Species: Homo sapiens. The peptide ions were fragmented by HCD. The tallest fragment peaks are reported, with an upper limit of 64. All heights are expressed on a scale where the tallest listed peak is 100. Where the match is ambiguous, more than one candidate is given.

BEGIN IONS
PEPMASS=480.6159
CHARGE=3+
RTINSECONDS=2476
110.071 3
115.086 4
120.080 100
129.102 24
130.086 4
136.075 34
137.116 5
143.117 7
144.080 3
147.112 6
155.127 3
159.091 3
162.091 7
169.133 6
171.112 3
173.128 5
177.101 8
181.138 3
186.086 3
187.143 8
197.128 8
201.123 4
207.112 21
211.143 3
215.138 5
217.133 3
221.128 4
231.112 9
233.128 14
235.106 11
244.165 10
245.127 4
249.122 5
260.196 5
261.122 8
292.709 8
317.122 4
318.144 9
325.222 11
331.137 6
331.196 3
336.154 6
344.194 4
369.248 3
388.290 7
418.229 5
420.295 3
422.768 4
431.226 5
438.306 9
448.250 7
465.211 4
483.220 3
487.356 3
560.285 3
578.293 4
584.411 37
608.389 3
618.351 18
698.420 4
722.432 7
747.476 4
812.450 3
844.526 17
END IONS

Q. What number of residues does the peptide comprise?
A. Length: 12 residues.

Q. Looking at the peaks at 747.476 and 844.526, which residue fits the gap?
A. A difference of 97.050 is observed; it matches proline (P), residue mass 97.053.

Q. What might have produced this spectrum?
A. FSFTLPYPVKIK, almost certain

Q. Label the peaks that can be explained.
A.
* 120.080 = F immonium
* 129.102 = y1-H2O
* 130.086 = y1-NH3
* 136.075 = Y immonium
* 147.112 = y1
* 169.133 = int PV-CO
* 187.143 = int TL-CO
* 197.128 = int PV
* 207.112 = a2
* 211.143 = int LP
* 215.138 = int TL
* 221.128 = int FT-CO
* 231.112 = int FT-H2O
* 233.128 = int PY-CO
* 235.106 = b2
* 249.122 = int FT
* 260.196 = y2
* 261.122 = int PY
* 292.709 = y5++
* 318.144 = int SFT-H2O
* 325.222 = int PVK
* 336.154 = int SFT
* 388.290 = y3
* 422.768 = y7++
* 438.306 = int PVKI
* 465.211 = b4-H2O
* 483.220 = b4
* 487.356 = y4
* 578.293 = b5-H2O
* 584.411 = y5
* 698.420 = int PYPVKI
* 747.476 = y6
* 844.526 = y7

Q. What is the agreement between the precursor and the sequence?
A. Calculated m/z: 480.6148; error: +2.4 ppm.

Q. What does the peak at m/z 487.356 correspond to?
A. The ion observed at m/z 487.356 is y4. It represents the last 4 residues (VKIK), charge 1+.

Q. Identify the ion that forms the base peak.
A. It is F immonium at m/z 120.080: the immonium ion of phenylalanine.